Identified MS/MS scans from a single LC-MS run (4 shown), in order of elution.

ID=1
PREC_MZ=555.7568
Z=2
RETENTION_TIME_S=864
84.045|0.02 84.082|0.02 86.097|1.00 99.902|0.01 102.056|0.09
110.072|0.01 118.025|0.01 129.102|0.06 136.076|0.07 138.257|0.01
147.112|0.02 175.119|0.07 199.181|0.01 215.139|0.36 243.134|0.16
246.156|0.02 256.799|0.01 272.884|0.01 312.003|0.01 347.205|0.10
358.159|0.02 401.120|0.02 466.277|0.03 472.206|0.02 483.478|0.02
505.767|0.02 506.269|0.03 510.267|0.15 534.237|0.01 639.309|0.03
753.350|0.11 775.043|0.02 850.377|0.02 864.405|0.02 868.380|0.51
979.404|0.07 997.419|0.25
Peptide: IEDNEYTAR (near certain)
Peak annotations: Imm-E-H2O = 84.05; Imm-L/I = 86.10; Imm-E = 102.06; Imm-Y = 136.08; y1 = 175.12; a2 = 215.14; b2 = 243.13; y2 = 246.16; y3 = 347.21; b3 = 358.16; b4 = 472.21; y4 = 510.27; y5 = 639.31; y6 = 753.35; y7-H2O = 850.38; y7 = 868.38; y8-H2O = 979.40; y8 = 997.42

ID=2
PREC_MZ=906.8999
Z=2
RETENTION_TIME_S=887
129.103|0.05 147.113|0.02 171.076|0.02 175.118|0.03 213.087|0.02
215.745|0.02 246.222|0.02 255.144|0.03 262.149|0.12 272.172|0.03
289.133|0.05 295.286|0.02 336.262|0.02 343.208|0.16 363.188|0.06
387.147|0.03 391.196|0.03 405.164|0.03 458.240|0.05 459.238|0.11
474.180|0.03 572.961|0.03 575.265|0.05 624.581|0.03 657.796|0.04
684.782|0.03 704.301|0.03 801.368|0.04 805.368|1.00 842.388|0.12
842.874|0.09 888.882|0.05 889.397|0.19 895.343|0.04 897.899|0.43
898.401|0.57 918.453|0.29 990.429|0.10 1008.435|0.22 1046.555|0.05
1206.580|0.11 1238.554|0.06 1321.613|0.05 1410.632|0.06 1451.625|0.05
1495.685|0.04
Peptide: ESTSSDC(cam)KLPTSEESR (near certain)
Peak annotations: y1 = 175.12; y2 = 262.15; internal-C(cam)K = 289.13; b4-H2O = 387.15; y3 = 391.20; b4 = 405.16; b5-H2O = 474.18; y7 = 805.37; y15++ = 842.39; b8 = 895.34; p-H2O++ = 897.90; p-NH3++ = 898.40; y8 = 918.45; b9-H2O = 990.43; b9 = 1008.44; y9 = 1046.56; y10 = 1206.58; y11 = 1321.61; y13 = 1495.69

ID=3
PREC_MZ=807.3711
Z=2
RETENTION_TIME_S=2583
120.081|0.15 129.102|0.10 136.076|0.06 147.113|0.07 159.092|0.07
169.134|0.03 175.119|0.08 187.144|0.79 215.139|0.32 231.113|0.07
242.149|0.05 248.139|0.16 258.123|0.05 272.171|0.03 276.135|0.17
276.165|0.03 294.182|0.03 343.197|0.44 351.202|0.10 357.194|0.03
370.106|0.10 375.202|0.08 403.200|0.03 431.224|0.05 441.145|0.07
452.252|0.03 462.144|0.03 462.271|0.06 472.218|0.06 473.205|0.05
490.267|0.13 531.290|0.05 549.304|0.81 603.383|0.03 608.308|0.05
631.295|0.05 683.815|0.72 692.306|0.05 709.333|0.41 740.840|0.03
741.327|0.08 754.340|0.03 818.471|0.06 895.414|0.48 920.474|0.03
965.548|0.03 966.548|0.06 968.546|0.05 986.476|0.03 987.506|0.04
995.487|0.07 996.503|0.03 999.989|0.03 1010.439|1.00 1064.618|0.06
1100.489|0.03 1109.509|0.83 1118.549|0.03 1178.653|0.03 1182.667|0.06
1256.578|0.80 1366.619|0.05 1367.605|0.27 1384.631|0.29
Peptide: (carb)-SVQFVDWC(cam)PTGFK (near certain)
Peak annotations: Imm-F = 120.08; y1-H2O = 129.10; y1 = 147.11; Imm-W = 159.09; internal-QF-CO = 248.14; internal-QF = 276.14; y2 = 294.18; y3 = 351.20; internal-VQF = 375.20; internal-PTGF = 403.20; y4 = 452.25; internal-DWC(cam) = 462.14; y5-H2O = 531.29; y5 = 549.30; y11-H2O++ = 683.82; y6-NH3 = 692.31; y6 = 709.33; y7 = 895.41; y8 = 1010.44; y9 = 1109.51; y10 = 1256.58; y11-H2O = 1366.62; y11-NH3 = 1367.61; y11 = 1384.63

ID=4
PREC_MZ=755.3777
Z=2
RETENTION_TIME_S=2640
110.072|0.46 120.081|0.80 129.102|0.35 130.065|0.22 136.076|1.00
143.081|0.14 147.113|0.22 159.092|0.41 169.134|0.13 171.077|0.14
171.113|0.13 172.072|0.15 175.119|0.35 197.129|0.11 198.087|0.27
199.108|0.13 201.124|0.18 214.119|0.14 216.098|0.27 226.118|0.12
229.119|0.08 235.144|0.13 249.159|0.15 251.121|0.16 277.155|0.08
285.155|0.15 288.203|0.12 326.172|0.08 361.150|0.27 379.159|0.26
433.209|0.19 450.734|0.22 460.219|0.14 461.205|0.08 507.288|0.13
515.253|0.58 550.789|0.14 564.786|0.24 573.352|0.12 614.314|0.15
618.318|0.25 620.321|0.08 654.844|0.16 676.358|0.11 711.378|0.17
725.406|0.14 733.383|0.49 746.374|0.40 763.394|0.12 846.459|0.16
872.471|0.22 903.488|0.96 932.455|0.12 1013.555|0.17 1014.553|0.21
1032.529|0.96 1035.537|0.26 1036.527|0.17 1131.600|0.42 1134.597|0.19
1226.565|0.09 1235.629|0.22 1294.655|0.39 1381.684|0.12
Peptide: QSYVEGLC(cam)WVLR (near certain)
Peak annotations: Imm-Y = 136.08; Imm-W = 159.09; internal-GL = 171.11; y1 = 175.12; b2-H2O = 198.09; internal-VE-CO = 201.12; b2 = 216.10; internal-VE = 229.12; y2 = 288.20; b3-H2O = 361.15; b3 = 379.16; b4-H2O = 460.22; b4-NH3 = 461.21; y4 = 573.35; y5 = 733.38; p-H2O++ = 746.37; y6 = 846.46; y7 = 903.49; y8 = 1032.53; y9 = 1131.60; y10 = 1294.66; y11 = 1381.68

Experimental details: Taxonomy: Homo sapiens. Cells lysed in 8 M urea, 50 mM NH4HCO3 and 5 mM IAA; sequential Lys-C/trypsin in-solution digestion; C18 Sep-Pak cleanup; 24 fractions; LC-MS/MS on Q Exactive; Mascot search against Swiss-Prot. Fragmentation = HCD.